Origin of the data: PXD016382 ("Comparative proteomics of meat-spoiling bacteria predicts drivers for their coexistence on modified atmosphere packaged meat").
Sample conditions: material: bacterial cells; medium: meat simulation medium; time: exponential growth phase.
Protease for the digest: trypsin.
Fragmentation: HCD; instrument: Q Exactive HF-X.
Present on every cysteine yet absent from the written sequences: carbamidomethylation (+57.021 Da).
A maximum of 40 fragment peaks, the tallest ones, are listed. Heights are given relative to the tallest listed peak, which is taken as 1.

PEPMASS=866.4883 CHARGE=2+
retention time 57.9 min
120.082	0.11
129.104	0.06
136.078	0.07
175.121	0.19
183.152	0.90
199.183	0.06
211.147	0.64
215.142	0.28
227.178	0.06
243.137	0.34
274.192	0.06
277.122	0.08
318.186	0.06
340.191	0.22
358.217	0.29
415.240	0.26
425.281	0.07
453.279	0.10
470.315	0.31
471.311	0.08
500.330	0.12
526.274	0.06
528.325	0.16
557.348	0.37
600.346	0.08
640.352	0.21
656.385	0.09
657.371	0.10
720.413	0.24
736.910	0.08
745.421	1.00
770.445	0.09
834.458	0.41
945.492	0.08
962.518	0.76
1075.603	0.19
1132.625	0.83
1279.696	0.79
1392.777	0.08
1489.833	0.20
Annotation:
175.121  y1
274.192  y2
470.315  y4
557.348  y5
720.413  y6
834.458  y7
962.518  y8
1075.603  y9
1132.625  y10
1279.696  y11
640.352  y11 2+
1392.777  y12
1489.833  y13
745.421  y13 2+
243.137  b2
340.191  b3
453.279  b4
600.346  b5
657.371  b6
945.492  y8-NH3
736.910  y13-NH3 2+
215.142  a2
425.281  a4
183.152  PI-CO internal
211.147  PI internal
318.186  IFG internal
358.217  PIF internal
415.240  PIFG internal
528.325  PIFGI internal
656.385  PIFGIQ internal
120.082  F immonium
136.078  Y immonium
Best hit: LEPIFGIQNYSPVVR [99%]
Chemical formula: C81H126N20O22 | Calculated mass: 1730.9356 Da | Precursor error: +15.3 ppm | Matched intensity: 94% | Bonds covered: 12 of 14 | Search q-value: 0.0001 | Neutral mass: 1730.962 Da